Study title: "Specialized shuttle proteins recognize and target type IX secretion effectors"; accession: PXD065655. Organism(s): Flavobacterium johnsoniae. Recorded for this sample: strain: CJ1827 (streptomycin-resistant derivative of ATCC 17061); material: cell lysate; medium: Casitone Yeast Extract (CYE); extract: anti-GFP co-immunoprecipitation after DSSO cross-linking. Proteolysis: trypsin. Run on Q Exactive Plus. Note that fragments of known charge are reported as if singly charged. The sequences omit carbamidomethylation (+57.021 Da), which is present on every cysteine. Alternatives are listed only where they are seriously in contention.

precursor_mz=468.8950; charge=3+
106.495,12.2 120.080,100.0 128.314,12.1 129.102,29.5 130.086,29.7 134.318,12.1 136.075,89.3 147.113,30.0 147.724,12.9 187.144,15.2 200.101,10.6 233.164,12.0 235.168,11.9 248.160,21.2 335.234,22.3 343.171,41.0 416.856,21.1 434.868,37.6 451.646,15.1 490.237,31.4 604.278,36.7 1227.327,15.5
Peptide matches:
- RADFNYGFWTK - 0.99
Modifications: none
Elemental formula: C67H89N17O17
Monoisotopic mass: 1403.6622 Da
Mass error: +0.7 ppm
Share of listed intensity explained: 69%
Bond coverage: 6 of 10
Measured neutral mass: 1403.663 Da
Peaks accounted for:
| m/z | ion |
|---|---|
| 120.08 | Imm-F |
| 129.10 | y1-H2O |
| 130.09 | y1-NH3 |
| 136.08 | Imm-Y |
| 147.11 | y1 |
| 248.16 | y2 |
| 343.17 | b3 |
| 416.86 | y10+++ |
| 490.24 | b4 |
| 604.28 | b5 |